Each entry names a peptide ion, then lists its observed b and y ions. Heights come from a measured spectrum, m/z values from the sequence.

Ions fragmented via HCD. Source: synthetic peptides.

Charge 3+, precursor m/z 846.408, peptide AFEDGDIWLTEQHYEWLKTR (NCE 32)
895.4547[1000] = y13 2+
1095.5343[625] = y17 2+
745.8730[583] = y11 2+
802.4150[583] = y12 2+
219.1128[500] = b2
1160.0557[458] = y18 2+
1038.0209[417] = y16 2+
1490.7386[417] = y11
995.5309[375] = y7
1132.5898[333] = y8
1260.6484[292] = y9
832.4676[250] = y6
951.9967[250] = y14 2+
703.4250[208] = y5
1389.6909[208] = y10
1603.8228[208] = y12
175.1190[167] = y1
348.1554[167] = b3
517.3456[167] = y4
695.3491[167] = y10 2+
276.1666[125] = y2
404.2616[125] = y3

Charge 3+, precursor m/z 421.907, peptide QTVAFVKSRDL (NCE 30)
468.2691[1000] = y8 2+
618.3569[700] = y5
490.2620[530] = y4
432.7505[400] = y7 2+
517.8033[390] = y9 2+
717.4254[300] = y6
359.2163[180] = y6 2+
309.6821[150] = y5 2+
132.1019[120] = y1
864.4938[90] = y7
568.3271[80] = y10 2+
935.5309[80] = y8
403.2299[50] = y3
566.8091[40] = b10 2+
202.1186[20] = y3 2+
230.1135[20] = b2

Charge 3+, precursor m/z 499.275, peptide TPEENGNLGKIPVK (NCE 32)
343.2340[1000] = y3
641.4344[643] = y6
147.1128[531] = y1
199.1077[429] = b2
649.3591[337] = y12 2+
456.3181[306] = y4
697.8856[286] = y13 2+
742.3002[174] = b7
584.8379[143] = y11 2+
754.5186[133] = y7
628.2573[122] = b6
377.7629[112] = y7 2+
520.3166[112] = y10 2+
328.1503[102] = b3
246.1812[92] = y2
584.4130[82] = y5
457.1929[71] = b4
463.2951[71] = y9 2+
571.2358[61] = b5
577.2960[61] = b11 2+
925.5829[61] = y9
321.2209[51] = y6 2+
1039.6259[51] = y10
434.7844[20] = y8 2+
855.3843[20] = b8

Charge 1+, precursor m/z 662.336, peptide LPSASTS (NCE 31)
549.2515[1000] = y6
369.2133[510] = b4
298.1761[430] = b3
211.1441[420] = b2
456.2453[350] = b5
557.2930[160] = b6
207.0975[100] = y2
294.1296[70] = y3
452.1987[50] = y5

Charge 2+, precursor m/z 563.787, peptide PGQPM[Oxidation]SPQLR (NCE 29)
844.4346[1000] = y7
283.1401[750] = b3
422.7209[280] = y7 2+
513.3143[150] = y4
600.3464[130] = y5
1029.5146[110] = y9
155.0815[70] = b2
175.1190[50] = y1
747.3818[50] = y6
380.1928[20] = b4
527.2283[20] = b5
952.4557[20] = b9
972.4931[20] = y8

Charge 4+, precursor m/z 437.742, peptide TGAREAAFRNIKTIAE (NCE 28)
549.6373[1000] = y15 3+
530.6301[190] = y14 3+
148.0604[140] = y1
219.0975[90] = y2
658.3651[80] = b12 2+
159.0764[30] = b2
510.6231[30] = b14 3+
534.3021[30] = b15 3+
581.8326[30] = y10 2+
594.3176[30] = b11 2+
472.9284[20] = b13 3+
506.9511[20] = y13 3+
546.3140[20] = y9 2+
708.8890[20] = b13 2+
439.2458[10] = b12 3+
617.3511[10] = y11 2+

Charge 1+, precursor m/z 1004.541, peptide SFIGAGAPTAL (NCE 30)
401.2395[1000] = y4
472.2766[110] = y5
604.3090[100] = b7
235.1077[80] = b2
304.1867[80] = y3
533.2719[60] = b6
203.1390[40] = y2
348.1918[40] = b3
657.3566[40] = y8
405.2133[30] = b4
476.2504[30] = b5
529.2980[20] = y6
770.4407[20] = y9

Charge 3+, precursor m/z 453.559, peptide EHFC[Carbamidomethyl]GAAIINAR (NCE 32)
473.2831[1000] = y4
360.1990[460] = y3
773.3035[320] = b7
586.3671[310] = y5
702.2664[270] = b6
657.4042[220] = y6
175.1190[150] = y1
631.2293[140] = b5
267.1088[110] = b2
414.1772[90] = b3
246.1561[60] = y2
886.3876[50] = b8
237.1452[30] = y4 2+
293.6872[20] = y5 2+
316.1183[20] = b5 2+
351.6368[20] = b6 2+
574.2078[20] = b4
728.4413[10] = y7